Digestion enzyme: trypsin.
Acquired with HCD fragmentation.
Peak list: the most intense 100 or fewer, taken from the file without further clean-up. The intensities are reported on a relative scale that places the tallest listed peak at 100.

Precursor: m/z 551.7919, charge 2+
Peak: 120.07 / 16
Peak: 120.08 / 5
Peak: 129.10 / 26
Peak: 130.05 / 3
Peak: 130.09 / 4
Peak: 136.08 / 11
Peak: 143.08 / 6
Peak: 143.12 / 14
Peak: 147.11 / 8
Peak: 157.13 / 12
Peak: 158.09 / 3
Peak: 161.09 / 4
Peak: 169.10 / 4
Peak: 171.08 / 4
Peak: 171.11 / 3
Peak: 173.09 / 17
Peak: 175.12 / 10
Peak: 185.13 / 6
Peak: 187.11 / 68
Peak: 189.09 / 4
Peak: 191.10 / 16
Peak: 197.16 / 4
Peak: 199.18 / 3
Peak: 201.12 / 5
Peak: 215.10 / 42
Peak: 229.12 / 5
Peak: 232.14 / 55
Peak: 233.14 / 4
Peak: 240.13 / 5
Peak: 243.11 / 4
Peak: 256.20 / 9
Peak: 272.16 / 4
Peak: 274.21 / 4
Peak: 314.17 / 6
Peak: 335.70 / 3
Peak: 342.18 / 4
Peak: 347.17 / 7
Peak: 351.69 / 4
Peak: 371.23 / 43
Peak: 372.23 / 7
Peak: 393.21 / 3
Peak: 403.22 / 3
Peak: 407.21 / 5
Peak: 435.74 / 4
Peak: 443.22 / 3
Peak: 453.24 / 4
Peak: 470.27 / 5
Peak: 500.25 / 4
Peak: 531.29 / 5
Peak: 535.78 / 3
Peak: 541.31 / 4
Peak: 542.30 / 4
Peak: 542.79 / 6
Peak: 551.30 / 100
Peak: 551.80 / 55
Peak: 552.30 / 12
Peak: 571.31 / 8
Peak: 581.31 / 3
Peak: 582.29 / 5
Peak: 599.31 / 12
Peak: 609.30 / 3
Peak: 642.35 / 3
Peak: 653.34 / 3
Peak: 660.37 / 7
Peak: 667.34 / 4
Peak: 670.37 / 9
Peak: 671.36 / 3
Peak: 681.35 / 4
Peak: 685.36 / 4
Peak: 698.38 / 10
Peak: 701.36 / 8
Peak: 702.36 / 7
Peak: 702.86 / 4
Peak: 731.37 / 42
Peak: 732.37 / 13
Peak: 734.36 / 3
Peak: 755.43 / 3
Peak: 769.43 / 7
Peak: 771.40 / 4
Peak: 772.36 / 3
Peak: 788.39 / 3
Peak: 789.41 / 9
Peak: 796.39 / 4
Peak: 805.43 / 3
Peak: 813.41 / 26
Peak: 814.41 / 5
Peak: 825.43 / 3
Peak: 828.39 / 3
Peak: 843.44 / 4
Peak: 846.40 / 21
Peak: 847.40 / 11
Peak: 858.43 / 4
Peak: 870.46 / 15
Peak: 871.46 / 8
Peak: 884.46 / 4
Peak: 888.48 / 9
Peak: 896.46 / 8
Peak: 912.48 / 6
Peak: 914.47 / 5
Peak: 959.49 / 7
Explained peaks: 120.07 y1, 191.10 y2, 660.37 y6, 789.41 y7, 888.48 y8, 215.10 b2, 314.17 b3, 443.22 b4, 571.31 b5, 685.36 b6, 813.41 b7, 407.21 b7^2, 912.48 b8, 173.09 y2-H2O, 272.16 y3-H2O, 642.35 y6-H2O, 771.40 y7-H2O, 870.46 y8-H2O, 435.74 y8-H2O^2, 667.34 b6-H2O, 796.39 b7-NH3, 187.11 a2, 542.79 prec-H2O^2, 342.18 int NQV, 470.27 int KNQV, 500.25 int EKNQ, 814.41 b7 isotope, 871.46 y8-H2O isotope
Candidate: DVVEKNQVAT [99%]
Modifications: none | Elemental formula: C46H79N13O18 | Error: +2.4 ppm | Matched intensity: 31% | Neutral mass: 1101.569 Da